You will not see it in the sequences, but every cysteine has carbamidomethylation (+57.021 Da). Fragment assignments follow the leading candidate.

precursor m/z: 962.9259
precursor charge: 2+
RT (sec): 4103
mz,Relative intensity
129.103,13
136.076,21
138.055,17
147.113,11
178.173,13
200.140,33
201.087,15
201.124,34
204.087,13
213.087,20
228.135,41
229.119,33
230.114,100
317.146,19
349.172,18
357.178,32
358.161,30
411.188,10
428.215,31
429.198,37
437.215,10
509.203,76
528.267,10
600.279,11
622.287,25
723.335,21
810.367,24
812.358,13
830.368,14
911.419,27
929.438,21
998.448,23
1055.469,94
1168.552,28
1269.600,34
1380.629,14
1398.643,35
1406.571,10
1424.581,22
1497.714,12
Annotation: 230.114 (y2), 911.419 (b8-H2O), 1424.581 (b12), 136.076 (immonium Y), 929.438 (b8), 213.087 (y2-NH3), 317.146 (y3), 830.368 (b7), 812.358 (b7-H2O), 600.279 (b5), 437.215 (b4), 1406.571 (b12-H2O)
Possible identities:
- EGLHYTEVCGYDIASPN: 0.90
Elemental formula: C83H121N21O30S | Precursor error: +3.3 ppm | Bond coverage: 7 of 16

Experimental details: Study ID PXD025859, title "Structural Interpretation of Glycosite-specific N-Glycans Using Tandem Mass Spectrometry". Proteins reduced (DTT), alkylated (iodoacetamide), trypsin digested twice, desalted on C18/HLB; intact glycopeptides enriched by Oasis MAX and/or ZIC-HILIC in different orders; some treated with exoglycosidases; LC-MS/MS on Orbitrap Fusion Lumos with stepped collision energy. Sample details: organism: Mus musculus; material: brain; treatment: hexosaminidase. Cleavage enzyme: trypsin. Spectra were recorded on Orbitrap Fusion Lumos using HCD fragmentation.